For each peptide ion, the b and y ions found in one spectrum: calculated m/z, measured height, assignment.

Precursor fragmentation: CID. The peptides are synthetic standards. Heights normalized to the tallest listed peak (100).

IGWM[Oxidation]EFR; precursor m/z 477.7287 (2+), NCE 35
m/z 171.113 (6) "b2"
m/z 175.119 (8) "y1"
m/z 322.187 (28) "y2"
m/z 357.192 (8) "b3"
m/z 392.676 (100) "y5^2"
m/z 421.187 (32) "y6^2"
m/z 451.230 (21) "y3"
m/z 504.228 (9) "b4"
m/z 598.265 (33) "y4"
m/z 633.270 (12) "b5"
m/z 780.339 (5) "b6"
m/z 784.345 (27) "y5"
m/z 841.366 (58) "y6"

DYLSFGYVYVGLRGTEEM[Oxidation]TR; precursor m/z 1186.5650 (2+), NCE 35
m/z 392.182 (1) "b3"
m/z 423.202 (4) "y3"
m/z 479.214 (1) "b4"
m/z 552.245 (13) "y4"
m/z 583.285 (1) "y10^2"
m/z 626.282 (1) "b5"
m/z 681.287 (3) "y5"
m/z 683.304 (4) "b6"
m/z 714.351 (2) "y12^2"
m/z 763.885 (5) "y13^2"
m/z 767.390 (1) "b13^2"
m/z 782.335 (1) "y6"
m/z 839.356 (11) "y7"
m/z 845.417 (2) "y14^2"
m/z 846.367 (7) "b7"
m/z 846.425 (7) "b15^2"
m/z 873.928 (3) "y15^2"
m/z 945.435 (9) "b8"
m/z 947.462 (6) "y16^2"
m/z 975.468 (2) "b17^2"
m/z 990.978 (8) "y17^2"
m/z 995.457 (4) "y8"
m/z 1047.520 (5) "y18^2"
m/z 1048.985 (2) "b18^2"
m/z 1099.509 (6) "b19^2"
m/z 1108.499 (9) "b9"
m/z 1108.542 (9) "y9"
m/z 1129.052 (100) "y19^2"
m/z 1165.563 (5) "y10"
m/z 1207.567 (2) "b10"
m/z 1264.589 (2) "b11"
m/z 1264.631 (2) "y11"
m/z 1377.672 (2) "b12"
m/z 1427.695 (1) "y12"
m/z 1526.763 (2) "y13"
m/z 1533.774 (13) "b13"
m/z 1590.795 (1) "b14"
m/z 1691.843 (1) "b15"
m/z 1746.848 (2) "y15"
m/z 1820.885 (18) "b16"
m/z 1949.928 (13) "b17"

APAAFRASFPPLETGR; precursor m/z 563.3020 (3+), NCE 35
m/z 169.097 (1) "b2"
m/z 175.119 (1) "y1"
m/z 232.140 (1) "y2"
m/z 240.134 (2) "b3"
m/z 288.161 (1) "y5^2"
m/z 307.674 (1) "b6^2"
m/z 311.171 (2) "b4"
m/z 333.188 (2) "y3"
m/z 336.687 (3) "y6^2"
m/z 343.193 (1) "b7^2"
m/z 385.214 (100) "y7^2"
m/z 386.709 (7) "b8^2"
m/z 458.240 (1) "b5"
m/z 458.748 (4) "y8^2"
m/z 460.243 (16) "b9^2"
m/z 462.231 (4) "y4"
m/z 502.264 (2) "y9^2"
m/z 508.769 (17) "b10^2"
m/z 557.296 (9) "b11^2"
m/z 575.315 (2) "y5"
m/z 614.341 (6) "b6"
m/z 615.833 (3) "y11^2"
m/z 672.367 (25) "y6"
m/z 678.359 (3) "b13^2"
m/z 685.378 (2) "b7"
m/z 689.367 (13) "y12^2"
m/z 724.886 (13) "y13^2"
m/z 728.883 (2) "b14^2"
m/z 757.394 (1) "b15^2"
m/z 760.404 (44) "y14^2"
m/z 769.420 (17) "y7"
m/z 772.410 (5) "b8"
m/z 808.931 (2) "y15^2"
m/z 916.489 (1) "y8"
m/z 919.478 (33) "b9"
m/z 1003.521 (1) "y9"
m/z 1016.531 (1) "b10"
m/z 1074.558 (1) "y10"
m/z 1226.668 (1) "b12"

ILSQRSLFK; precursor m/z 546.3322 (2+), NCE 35
m/z 227.175 (15) "b2"
m/z 294.181 (25) "y2"
m/z 314.207 (2) "b3"
m/z 343.203 (1) "b6^2"
m/z 399.745 (3) "b7^2"
m/z 407.265 (5) "y3"
m/z 433.248 (66) "y7^2"
m/z 442.266 (1) "b4"
m/z 473.279 (4) "b8^2"
m/z 489.790 (75) "y8^2"
m/z 494.297 (11) "y4"
m/z 598.367 (9) "b5"
m/z 650.398 (9) "y5"
m/z 685.399 (11) "b6"
m/z 778.457 (9) "y6"
m/z 798.483 (53) "b7"
m/z 865.489 (100) "y7"
m/z 945.552 (64) "b8"
m/z 978.573 (9) "y8"

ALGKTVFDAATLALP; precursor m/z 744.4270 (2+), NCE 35
m/z 229.155 (2) "y2"
m/z 242.150 (1) "b3"
m/z 300.192 (1) "y3"
m/z 359.218 (1) "b7^2"
m/z 370.245 (1) "b4"
m/z 413.276 (1) "y4"
m/z 452.250 (1) "b9^2"
m/z 471.293 (1) "b5"
m/z 514.324 (1) "y5"
m/z 538.293 (1) "b11^2"
m/z 570.361 (4) "b6"
m/z 594.835 (9) "b12^2"
m/z 630.353 (85) "b13^2"
m/z 656.398 (3) "y7"
m/z 686.895 (100) "b14^2"
m/z 717.429 (3) "b7"
m/z 771.425 (1) "y8"
m/z 832.456 (3) "b8"
m/z 903.493 (4) "b9"
m/z 918.493 (1) "y9"
m/z 974.531 (4) "b10"
m/z 1017.562 (1) "y10"
m/z 1075.578 (2) "b11"
m/z 1118.609 (1) "y11"
m/z 1188.662 (4) "b12"
m/z 1246.704 (1) "y12"
m/z 1259.699 (10) "b13"
m/z 1303.726 (1) "y13"
m/z 1372.783 (5) "b14"

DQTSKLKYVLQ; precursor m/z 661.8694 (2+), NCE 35
m/z 244.093 (23) "b2"
m/z 260.160 (41) "y2"
m/z 337.179 (1) "b6^2"
m/z 345.140 (11) "b3"
m/z 359.229 (6) "y3"
m/z 401.227 (1) "b7^2"
m/z 432.173 (5) "b4"
m/z 446.287 (2) "y7^2"
m/z 482.759 (1) "b8^2"
m/z 489.803 (4) "y8^2"
m/z 522.292 (30) "y4"
m/z 532.293 (8) "b9^2"
m/z 540.327 (32) "y9^2"
m/z 560.267 (9) "b5"
m/z 588.835 (26) "b10^2"
m/z 604.356 (100) "y10^2"
m/z 650.387 (27) "y5"
m/z 673.352 (18) "b6"
m/z 763.471 (38) "y6"
m/z 801.446 (24) "b7"
m/z 891.566 (20) "y7"
m/z 964.510 (15) "b8"
m/z 978.598 (29) "y8"
m/z 1063.578 (86) "b9"
m/z 1079.646 (24) "y9"
m/z 1176.662 (85) "b10"